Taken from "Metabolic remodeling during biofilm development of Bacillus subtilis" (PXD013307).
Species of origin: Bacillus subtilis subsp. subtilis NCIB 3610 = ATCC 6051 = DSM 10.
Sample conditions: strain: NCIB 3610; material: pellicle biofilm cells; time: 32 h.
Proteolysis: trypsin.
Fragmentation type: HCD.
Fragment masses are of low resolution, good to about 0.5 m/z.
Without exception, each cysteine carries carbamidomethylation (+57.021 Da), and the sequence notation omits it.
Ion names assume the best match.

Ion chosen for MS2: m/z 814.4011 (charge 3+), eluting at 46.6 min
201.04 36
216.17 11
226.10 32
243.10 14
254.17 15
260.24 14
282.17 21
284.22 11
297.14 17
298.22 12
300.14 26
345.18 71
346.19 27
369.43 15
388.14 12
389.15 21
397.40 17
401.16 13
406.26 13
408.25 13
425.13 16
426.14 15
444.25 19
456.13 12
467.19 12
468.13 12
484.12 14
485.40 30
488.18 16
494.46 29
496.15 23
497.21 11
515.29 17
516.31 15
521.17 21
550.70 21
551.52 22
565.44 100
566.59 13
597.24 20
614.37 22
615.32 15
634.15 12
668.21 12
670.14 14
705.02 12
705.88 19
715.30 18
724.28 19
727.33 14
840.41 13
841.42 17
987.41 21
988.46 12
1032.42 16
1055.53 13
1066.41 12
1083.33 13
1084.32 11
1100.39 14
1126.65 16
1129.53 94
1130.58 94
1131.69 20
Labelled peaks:
mz,ion
406.26,y3
521.17,y4
634.15,y5
1032.42,y10
1129.53,y11
565.44,y11²⁺
300.14,b3
987.41,b10
1100.39,b11
388.14,y3-H2O
389.15,y3-NH3
282.17,b3-H2O
988.46,b10 M+1
Best match: ANNNSGNSNNLLVPGAAQAIDQMK (prob. 0.90)
Elemental formula: C99H165N33O37S | Theoretical neutral mass: 2440.1765 Da | Bonds covered: 8 of 23 | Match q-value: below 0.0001 | Protein match: Small, acid-soluble spore protein A (sspA, P04831) | Taxon: Bacillus subtilis | Precursor neutral mass: 2440.181 Da | Residues whose order the peaks leave open: A1-N3, N4-N10, L12-V13, G15-A19, Q22-K24